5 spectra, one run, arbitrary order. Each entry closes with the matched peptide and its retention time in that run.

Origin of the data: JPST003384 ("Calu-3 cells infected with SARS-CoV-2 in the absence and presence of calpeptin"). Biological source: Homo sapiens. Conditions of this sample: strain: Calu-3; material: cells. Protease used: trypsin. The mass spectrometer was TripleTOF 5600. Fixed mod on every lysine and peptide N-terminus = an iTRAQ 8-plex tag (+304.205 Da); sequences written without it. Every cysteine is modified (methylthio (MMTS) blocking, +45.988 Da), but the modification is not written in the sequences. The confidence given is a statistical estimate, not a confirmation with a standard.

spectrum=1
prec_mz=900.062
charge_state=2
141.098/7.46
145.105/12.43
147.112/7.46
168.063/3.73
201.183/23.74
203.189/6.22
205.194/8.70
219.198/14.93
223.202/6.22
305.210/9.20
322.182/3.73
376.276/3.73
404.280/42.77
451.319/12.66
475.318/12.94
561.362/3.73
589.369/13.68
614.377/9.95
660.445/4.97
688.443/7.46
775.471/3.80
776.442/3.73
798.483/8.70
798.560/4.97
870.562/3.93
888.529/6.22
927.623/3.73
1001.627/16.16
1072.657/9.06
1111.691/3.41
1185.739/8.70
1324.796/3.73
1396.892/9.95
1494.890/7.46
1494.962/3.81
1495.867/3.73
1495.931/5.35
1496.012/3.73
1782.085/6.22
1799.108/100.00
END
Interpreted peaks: 451.319 -> y1 +K | 614.377 -> y2 +Y | 1111.691 -> y7 | 1324.796 -> y9 +NV | 404.280 -> b1 +V | 475.318 -> b2 +A | 589.369 -> b3 +N | 688.443 -> b4 +V | 775.471 -> b5 +S | 888.529 -> b6 +L | 1001.627 -> b7 +L | 1072.657 -> b8 +A | 1185.739 -> b9 +L | 561.362 -> a3 | 305.210 -> tag ion
Peptide call: VANVSLLALYK
P(correct): 99%
tR = 53.7 min

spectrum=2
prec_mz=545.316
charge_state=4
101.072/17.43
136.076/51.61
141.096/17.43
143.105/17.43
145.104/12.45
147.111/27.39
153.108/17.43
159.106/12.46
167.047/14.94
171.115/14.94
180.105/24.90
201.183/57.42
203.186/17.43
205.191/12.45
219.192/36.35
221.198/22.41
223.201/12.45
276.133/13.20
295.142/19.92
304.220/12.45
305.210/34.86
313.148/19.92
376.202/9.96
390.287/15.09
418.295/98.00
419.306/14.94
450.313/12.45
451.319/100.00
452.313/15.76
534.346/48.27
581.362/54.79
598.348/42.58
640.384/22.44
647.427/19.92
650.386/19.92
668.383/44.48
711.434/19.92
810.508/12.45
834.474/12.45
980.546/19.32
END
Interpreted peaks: 451.319 -> y1 +K | 598.348 -> y2 +M[Oxidation] | 711.434 -> y3 +L | 810.508 -> y4 +V | 418.295 -> b1 +L | 581.362 -> b2 +Y | 668.383 -> b3 +S | 980.546 -> b6 +PSQ | 650.386 -> b3-H2O | 834.474 -> b5-H2O | 276.133 -> internal GAF | 313.148 -> internal PSQ | 101.072 -> imm Q | 136.076 -> imm Y | 305.210 -> tag ion
Peptide call: LYSPSQIGAFVLM[Oxidation]K
P(correct): 99%
tR = 56.5 min

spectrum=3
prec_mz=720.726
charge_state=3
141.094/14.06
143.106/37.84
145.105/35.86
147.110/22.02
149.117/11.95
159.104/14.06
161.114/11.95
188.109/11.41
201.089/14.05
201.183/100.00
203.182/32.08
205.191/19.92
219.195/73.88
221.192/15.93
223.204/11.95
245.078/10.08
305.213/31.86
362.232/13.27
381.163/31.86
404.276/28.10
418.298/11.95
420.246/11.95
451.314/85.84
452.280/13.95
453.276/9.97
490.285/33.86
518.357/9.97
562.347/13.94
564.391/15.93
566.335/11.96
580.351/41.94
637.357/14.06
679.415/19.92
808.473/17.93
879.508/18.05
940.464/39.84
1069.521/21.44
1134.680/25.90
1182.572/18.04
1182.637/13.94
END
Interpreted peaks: 451.314 -> y1 +K | 580.351 -> y2 +E | 679.415 -> y3 +V | 808.473 -> y4 +E | 879.508 -> y5 +A | 362.232 -> b1 +G | 490.285 -> b2 +Q | 637.357 -> b3 +F | 940.464 -> b6 +STD | 1069.521 -> b7 +E | 1182.572 -> b8 +L | 562.347 -> y2-H2O | 305.213 -> tag ion
Peptide call: GQFSTDELVAEVEK
P(correct): 99%
tR = 48.3 min

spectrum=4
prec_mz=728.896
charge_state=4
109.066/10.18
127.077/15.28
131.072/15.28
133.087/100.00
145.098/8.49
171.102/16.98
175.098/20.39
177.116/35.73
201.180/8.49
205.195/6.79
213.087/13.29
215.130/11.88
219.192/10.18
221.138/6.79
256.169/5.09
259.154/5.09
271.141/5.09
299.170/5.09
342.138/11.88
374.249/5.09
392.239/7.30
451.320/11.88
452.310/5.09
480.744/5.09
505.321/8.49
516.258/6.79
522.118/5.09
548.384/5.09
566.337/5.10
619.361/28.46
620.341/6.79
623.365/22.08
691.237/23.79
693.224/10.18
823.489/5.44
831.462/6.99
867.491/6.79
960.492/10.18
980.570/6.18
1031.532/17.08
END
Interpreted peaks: 451.320 -> y1 +K | 566.337 -> y2 +D | 623.365 -> y3 +G | 867.491 -> y5 +LM | 980.570 -> y6 +I | 392.239 -> b1 +S | 505.321 -> b2 +I | 619.361 -> b3 +N | 831.462 -> b5 +PD | 960.492 -> b6 +E | 1031.532 -> b7 +A | 271.141 -> internal QAA | 299.170 -> internal AVQ
Peptide call: SINPDEAVAYGAAVQAAILMGDK
P(correct): 99%
tR = 64.5 min

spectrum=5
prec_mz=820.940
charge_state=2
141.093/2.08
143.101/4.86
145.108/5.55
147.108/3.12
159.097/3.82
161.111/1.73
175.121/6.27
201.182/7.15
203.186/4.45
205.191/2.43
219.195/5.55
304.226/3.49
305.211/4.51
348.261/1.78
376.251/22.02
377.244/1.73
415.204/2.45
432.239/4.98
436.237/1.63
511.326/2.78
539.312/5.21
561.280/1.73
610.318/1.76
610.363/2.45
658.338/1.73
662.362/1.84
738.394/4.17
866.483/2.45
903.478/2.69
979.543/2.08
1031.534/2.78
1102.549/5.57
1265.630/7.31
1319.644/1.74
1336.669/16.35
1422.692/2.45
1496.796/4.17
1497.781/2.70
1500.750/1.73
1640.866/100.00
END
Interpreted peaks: 175.121 -> y1 +R | 432.239 -> y3 +WA | 561.280 -> y4 +E | 903.478 -> y7 +QLT | 1031.534 -> y8 +Q | 1102.549 -> y9 +A | 1265.630 -> y10 +Y | 376.251 -> b1 +A | 539.312 -> b2 +Y | 738.394 -> b4 +AQ | 866.483 -> b5 +Q | 979.543 -> b6 +L | 415.204 -> y3-NH3 | 348.261 -> a1 | 511.326 -> a2 | 1640.866 -> p
Peptide call: AYAQQLTEWAR
P(correct): 99%
tR = 46.3 min